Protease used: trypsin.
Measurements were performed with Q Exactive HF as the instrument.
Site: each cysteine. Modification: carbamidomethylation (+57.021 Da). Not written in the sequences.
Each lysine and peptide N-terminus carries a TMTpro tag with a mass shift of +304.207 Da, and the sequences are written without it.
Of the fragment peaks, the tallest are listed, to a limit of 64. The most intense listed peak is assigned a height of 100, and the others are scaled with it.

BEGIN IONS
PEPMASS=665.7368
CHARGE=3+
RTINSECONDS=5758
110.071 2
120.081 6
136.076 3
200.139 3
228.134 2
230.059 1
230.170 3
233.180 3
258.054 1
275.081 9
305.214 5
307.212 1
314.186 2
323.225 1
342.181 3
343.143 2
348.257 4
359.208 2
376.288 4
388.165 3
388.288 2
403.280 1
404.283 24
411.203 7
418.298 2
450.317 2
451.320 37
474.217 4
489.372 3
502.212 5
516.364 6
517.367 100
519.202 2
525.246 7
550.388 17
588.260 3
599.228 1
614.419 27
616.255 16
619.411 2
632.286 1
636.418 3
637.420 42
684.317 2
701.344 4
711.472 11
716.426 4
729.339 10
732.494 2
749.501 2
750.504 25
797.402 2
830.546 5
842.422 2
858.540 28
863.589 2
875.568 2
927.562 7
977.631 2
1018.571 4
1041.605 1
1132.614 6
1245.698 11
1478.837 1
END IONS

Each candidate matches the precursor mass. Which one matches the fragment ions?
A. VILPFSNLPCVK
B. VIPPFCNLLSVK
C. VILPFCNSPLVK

B, VIPPFCNLLSVK.

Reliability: secure, 99%
Fragment ions: 120.08 imm F; 200.14 int NL-CO; 228.13 int NL; 275.08 int CN; 305.21 cleaved tag; 342.18 int PPF; 376.29 a1; 388.17 int CNL; 404.28 b1; 451.32 y1; 489.37 a2; 502.21 int PPFC; 517.37 b2; 519.20 int PFCN; 550.39 y2; 614.42 b3; 616.26 int PPFCN; 619.41 y3-H2O; 632.29 int PFCNL; 637.42 y3; 711.47 b4; 729.34 int PPFCNL; 732.49 y4-H2O; 750.50 y4; 830.55 a5; 858.54 b5; 863.59 y5; 977.63 y6; 1018.57 b6; 1132.61 b7; 1245.70 b8; 1478.84 y10